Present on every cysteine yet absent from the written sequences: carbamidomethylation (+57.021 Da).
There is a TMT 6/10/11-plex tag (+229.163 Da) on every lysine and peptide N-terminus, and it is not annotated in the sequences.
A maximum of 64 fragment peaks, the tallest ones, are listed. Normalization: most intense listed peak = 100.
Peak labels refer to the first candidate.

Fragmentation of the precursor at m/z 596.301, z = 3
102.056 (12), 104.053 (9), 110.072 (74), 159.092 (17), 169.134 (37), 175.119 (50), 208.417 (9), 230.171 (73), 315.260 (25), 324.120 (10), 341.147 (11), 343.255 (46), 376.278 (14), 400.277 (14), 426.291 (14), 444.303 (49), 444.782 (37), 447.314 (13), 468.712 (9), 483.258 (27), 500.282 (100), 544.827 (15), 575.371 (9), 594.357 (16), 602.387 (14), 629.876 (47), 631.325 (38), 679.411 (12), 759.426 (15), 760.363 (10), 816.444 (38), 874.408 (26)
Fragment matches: y1 at 175.119, y4 at 500.282, y5 at 631.325, y6 at 760.363, y7 at 874.408, b1 at 343.255, b2 at 444.303, b4 at 759.426, b5 at 816.444, y4-NH3 at 483.258, b2-H2O at 426.291, a1 at 315.260, a3 at 602.387, internal PNE at 341.147, Imm-E at 102.056, Imm-M at 104.053, Imm-W at 159.092, whole tag at 230.171
Rank 1: ITWEGPNEMPVER
How sure: 0.99
Modifications: only the fixed ones
Formula: C76[13C]4H124N19[15N]O24S
Share of listed intensity explained: 64%
Bond coverage: 9 of 12
Taxon: Danio rerio

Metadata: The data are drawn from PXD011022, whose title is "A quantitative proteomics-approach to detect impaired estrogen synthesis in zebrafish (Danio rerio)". Sample: Danio rerio. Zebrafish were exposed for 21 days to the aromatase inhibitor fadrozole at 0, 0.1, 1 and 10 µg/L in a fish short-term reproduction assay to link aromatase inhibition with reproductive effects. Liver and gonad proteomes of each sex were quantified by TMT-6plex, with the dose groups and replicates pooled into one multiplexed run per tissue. The sample: material: testis; time: 21 days exposure. Enzymatic digestion was performed using trypsin. Instrument = Q Exactive.